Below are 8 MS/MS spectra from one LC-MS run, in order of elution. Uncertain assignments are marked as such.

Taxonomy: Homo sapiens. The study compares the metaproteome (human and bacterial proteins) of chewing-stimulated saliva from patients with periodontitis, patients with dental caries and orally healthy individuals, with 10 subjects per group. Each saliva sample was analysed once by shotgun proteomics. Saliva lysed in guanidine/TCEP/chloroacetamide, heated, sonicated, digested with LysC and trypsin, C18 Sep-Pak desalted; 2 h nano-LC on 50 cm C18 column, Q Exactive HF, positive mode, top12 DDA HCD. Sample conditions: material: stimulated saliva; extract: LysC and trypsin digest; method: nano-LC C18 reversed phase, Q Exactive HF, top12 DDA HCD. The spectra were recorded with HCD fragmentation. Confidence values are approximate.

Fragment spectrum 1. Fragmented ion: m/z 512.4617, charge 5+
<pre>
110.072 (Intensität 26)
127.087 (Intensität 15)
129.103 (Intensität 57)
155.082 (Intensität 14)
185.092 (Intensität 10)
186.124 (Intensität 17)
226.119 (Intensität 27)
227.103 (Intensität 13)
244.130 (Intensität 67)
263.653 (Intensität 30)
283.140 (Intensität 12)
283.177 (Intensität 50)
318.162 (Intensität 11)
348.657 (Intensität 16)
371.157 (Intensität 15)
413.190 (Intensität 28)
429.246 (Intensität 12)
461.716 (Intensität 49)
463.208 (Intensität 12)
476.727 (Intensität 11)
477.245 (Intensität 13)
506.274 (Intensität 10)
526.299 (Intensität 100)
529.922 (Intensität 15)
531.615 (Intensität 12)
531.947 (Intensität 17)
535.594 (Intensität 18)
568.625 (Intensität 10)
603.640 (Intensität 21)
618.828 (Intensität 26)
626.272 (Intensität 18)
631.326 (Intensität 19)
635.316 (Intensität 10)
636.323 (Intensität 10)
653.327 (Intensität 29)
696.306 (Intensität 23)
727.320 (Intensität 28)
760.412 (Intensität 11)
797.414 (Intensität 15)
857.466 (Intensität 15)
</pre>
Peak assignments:
110.072  imm H
127.087  a2
155.082  b2
185.092  int(SP)
186.124  int(GK)
226.119  y2-H2O
227.103  y2-NH3
244.130  y2
263.653  y5²⁺
283.140  int(PQG)
283.177  b3
318.162  b7-H2O²⁺
371.157  int(PEGS)
429.246  y4
477.245  int(PQGPP)
506.274  y10²⁺
526.299  y5
531.947  y16³⁺
535.594  b17³⁺
603.640  y18³⁺
618.828  y12²⁺
635.316  b7-H2O
653.327  b7
760.412  y7
797.414  y16²⁺
857.466  y8
Best candidate: PGKPEGSPSQGGN[Deamidated]KPQGPPPHPGKPQ 90%

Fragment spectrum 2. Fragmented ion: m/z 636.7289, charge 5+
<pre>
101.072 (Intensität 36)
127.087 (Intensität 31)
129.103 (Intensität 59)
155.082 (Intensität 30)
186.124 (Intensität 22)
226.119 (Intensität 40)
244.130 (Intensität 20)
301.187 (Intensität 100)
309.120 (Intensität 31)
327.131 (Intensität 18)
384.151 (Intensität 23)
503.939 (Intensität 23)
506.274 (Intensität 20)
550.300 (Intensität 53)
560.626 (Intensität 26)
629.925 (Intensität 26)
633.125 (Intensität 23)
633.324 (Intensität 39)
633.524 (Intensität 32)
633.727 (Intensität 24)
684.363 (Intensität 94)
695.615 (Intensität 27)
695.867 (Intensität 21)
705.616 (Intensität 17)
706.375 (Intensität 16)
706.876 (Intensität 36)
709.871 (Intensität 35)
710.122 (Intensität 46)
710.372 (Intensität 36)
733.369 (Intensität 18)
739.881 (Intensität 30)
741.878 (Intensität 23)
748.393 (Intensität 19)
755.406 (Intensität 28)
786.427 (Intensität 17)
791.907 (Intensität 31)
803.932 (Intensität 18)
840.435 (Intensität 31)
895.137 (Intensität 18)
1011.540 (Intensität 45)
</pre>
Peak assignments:
101.072  a1
127.087  int(GP-CO)
129.103  y1-H2O
155.082  int(GP)
186.124  y2-H2O
226.119  int(PQ)
301.187  y3
327.131  b3-NH3
384.151  b4-NH3
506.274  y10²⁺
560.626  y17³⁺
633.125  precursor-H2O⁵⁺
633.324  precursor-NH3⁵⁺
633.524  precursor-NH3⁵⁺ isotope
633.727  precursor-NH3⁵⁺ 2nd isotope
684.363  y14²⁺
739.881  y15-NH3²⁺
741.878  b15-H2O²⁺
748.393  y15²⁺
786.427  y8
791.907  y16²⁺
840.435  y17²⁺
1011.540  y10
Best candidate: QSQGPPPRPGKPEGSPSQGGNKPQGPPPHPGK 60%

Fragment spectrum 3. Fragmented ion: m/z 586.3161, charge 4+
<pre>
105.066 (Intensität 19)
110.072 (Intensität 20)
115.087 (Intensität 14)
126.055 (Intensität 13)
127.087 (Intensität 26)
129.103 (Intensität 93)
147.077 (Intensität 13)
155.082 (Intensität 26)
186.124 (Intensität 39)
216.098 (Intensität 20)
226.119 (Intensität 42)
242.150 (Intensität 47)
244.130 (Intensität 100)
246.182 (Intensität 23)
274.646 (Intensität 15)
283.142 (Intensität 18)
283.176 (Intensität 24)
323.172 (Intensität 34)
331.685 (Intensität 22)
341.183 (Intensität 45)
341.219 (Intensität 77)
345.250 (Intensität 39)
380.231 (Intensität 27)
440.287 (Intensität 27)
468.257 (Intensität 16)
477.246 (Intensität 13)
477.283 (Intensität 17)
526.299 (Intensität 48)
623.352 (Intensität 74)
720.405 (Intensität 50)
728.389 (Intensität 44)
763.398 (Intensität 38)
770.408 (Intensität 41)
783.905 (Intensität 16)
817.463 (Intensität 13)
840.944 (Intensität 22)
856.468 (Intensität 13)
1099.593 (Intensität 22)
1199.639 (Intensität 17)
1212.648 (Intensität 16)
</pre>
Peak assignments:
129.103  y1-H2O
226.119  b5-NH3²⁺
274.646  b6-NH3²⁺
283.142  b3
283.176  int(PKG)
323.172  b7-NH3²⁺
331.685  b7²⁺
380.231  int(PKGP)
468.257  b5
477.246  int(PPPGQ)
477.283  int(PKGPP)
526.299  y5
623.352  y6
720.405  y7
783.905  y16-NH3²⁺
840.944  y17²⁺
856.468  b9
Best candidate: GQPKGPPPPGQPKNGGQPPPGQPK 90%

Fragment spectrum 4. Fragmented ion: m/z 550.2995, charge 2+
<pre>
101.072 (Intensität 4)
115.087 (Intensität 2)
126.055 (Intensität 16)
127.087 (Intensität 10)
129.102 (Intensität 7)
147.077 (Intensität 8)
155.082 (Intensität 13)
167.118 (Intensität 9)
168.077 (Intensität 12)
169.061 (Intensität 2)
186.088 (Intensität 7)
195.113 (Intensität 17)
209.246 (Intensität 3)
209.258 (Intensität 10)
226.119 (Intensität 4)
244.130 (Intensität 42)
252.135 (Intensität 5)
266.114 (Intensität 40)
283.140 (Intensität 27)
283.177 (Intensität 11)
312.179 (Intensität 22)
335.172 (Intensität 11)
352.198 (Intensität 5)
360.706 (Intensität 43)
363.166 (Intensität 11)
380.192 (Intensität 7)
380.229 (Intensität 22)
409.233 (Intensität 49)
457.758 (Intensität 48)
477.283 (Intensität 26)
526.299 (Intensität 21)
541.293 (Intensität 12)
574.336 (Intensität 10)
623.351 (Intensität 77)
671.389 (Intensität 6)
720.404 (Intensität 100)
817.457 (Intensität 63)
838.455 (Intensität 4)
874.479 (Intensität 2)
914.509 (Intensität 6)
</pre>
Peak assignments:
101.072  imm Q
127.087  int(PG-CO)
129.102  y1-H2O
155.082  int(PG)
167.118  int(PP-CO)
168.077  b2-H2O
169.061  b2-NH3
186.088  b2
195.113  int(PP)
226.119  int(QP)
252.135  int(PPG)
266.114  b3-NH3
283.140  b3
312.179  y6²⁺
352.198  a4
360.706  y7²⁺
363.166  b4-NH3
380.192  b4
409.233  y8²⁺
457.758  y9²⁺
526.299  y5
541.293  precursor-H2O²⁺
623.351  y6
720.404  y7
817.457  y8
914.509  y9
Best candidate: GQPPPPPGQPK 99%

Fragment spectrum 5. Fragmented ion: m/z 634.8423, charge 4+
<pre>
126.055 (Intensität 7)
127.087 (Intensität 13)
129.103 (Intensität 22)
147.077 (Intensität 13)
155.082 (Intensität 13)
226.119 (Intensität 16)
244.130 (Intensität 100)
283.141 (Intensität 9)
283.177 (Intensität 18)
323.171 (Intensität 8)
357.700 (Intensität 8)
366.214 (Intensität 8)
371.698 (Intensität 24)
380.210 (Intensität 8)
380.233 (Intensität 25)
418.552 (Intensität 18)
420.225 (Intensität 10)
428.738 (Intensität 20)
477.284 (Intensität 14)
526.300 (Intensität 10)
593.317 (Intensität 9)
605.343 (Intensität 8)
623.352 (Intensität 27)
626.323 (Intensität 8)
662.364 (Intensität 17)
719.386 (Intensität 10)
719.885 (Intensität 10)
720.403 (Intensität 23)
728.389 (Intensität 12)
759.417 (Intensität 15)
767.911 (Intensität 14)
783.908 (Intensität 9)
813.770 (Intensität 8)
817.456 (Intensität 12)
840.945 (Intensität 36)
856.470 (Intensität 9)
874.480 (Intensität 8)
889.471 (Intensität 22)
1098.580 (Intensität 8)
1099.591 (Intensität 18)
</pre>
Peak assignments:
127.087  int(PG-CO)
129.103  y1-H2O
155.082  int(PG)
226.119  int(QP)
283.141  int(PGQ)
283.177  int(PKG)
323.171  b7-NH3²⁺
371.698  b8-NH3²⁺
380.210  b8²⁺
420.225  b9-NH3²⁺
428.738  b9²⁺
477.284  int(PKGPP)
526.300  y5
593.317  y18³⁺
605.343  b6
623.352  y6
662.364  b7
720.403  y7
759.417  b8
783.908  y16-NH3²⁺
813.770  y25³⁺
840.945  y17²⁺
856.470  b9
889.471  y18²⁺
Best candidate: PPGQPKGPPPPGQPKNGGQPPPGQPK 90%

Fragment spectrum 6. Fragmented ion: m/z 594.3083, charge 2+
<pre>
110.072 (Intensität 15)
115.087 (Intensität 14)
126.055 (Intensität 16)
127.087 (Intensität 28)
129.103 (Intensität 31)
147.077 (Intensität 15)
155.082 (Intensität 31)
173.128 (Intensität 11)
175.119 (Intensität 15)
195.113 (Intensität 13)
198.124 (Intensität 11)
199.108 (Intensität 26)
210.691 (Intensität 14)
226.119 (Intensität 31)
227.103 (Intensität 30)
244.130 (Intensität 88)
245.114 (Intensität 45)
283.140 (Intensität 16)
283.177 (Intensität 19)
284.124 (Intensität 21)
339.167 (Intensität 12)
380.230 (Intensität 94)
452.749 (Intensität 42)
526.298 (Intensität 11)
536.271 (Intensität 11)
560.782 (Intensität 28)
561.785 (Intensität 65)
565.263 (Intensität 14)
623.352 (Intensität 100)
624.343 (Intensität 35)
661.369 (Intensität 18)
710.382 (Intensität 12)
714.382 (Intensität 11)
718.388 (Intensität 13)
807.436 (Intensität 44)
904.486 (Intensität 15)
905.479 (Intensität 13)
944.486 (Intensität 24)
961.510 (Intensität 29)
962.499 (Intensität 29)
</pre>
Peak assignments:
127.087  int(GP-CO)
147.077  y1
155.082  int(GP)
195.113  int(PP)
199.108  a2
226.119  y2-H2O
227.103  b2
244.130  y2
283.177  int(PGK)
284.124  b3
339.167  int(GPPS)
380.230  int(PPGK)
452.749  y9²⁺
526.298  y5
565.263  b6
623.352  y6
710.382  y7
807.436  y8
904.486  y9
944.486  b10
961.510  y10
Best candidate: PQ[Deamidated]GPPSPPGKPQ 99%

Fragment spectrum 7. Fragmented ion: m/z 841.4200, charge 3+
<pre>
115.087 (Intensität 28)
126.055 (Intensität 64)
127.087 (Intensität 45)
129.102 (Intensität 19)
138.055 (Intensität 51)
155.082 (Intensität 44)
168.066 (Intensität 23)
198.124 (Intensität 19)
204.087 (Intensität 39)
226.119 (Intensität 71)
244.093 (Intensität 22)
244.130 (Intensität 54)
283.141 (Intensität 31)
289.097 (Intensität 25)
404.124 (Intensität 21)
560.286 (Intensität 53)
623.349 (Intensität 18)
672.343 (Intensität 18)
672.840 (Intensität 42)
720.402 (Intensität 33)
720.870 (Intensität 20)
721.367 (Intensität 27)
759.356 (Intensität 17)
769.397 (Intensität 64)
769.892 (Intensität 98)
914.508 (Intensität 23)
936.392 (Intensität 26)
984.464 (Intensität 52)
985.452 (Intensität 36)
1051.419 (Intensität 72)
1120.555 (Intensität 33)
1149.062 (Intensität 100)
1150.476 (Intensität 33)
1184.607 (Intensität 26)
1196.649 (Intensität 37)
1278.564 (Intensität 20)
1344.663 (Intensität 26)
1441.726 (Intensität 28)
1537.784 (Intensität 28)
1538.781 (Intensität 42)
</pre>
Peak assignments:
198.124  a2
226.119  b2
283.141  b3
672.840  y13²⁺
721.367  y14²⁺
769.892  y15²⁺
984.464  b10
1120.555  y22²⁺
1149.062  y23²⁺
1344.663  y13
1441.726  y14
1538.781  y15
Best candidate: PQGPPQQGGHPPPPQGRPQGPPQQ[Deamidated]G 25% / PQGPPQQGGHPPPPQGRPQ[Deamidated]GPPQQG 15% / PQGPPQQGGHPPPPQ[Deamidated]GRPQGPPQQG 10% / PQGPPQQGGHPPPPQGRPQGPPQ[Deamidated]QG 10%

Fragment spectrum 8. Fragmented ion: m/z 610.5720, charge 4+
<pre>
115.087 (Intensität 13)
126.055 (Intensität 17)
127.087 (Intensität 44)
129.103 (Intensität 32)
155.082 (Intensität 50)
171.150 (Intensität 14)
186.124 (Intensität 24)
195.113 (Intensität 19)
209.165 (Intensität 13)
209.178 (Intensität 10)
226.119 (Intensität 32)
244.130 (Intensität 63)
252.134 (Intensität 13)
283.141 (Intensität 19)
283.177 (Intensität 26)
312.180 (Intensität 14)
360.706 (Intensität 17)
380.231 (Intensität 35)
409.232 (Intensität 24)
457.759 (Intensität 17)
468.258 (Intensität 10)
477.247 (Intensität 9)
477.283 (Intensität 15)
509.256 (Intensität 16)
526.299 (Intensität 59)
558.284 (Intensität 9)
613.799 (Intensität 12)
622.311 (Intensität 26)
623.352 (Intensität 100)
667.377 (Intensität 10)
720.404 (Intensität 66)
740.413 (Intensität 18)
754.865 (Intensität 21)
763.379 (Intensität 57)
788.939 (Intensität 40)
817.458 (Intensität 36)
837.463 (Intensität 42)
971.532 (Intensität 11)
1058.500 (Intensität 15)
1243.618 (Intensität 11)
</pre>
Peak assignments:
129.103  y1-H2O
252.134  int(PPG)
283.141  b3
283.177  int(PKG)
312.180  y6²⁺
360.706  y7²⁺
380.231  int(PKGP)
409.232  y8²⁺
457.759  y9²⁺
468.258  int(QPKN)
477.247  int(PPPGQ)
477.283  int(PKGPP)
526.299  y5
558.284  b12²⁺
613.799  b13-NH3²⁺
622.311  b13²⁺
623.352  y6
720.404  y7
817.458  y8
971.532  y10
1243.618  b13
Best candidate: GQPKNGGQPPPGQPKGPPPPPGQPK 90%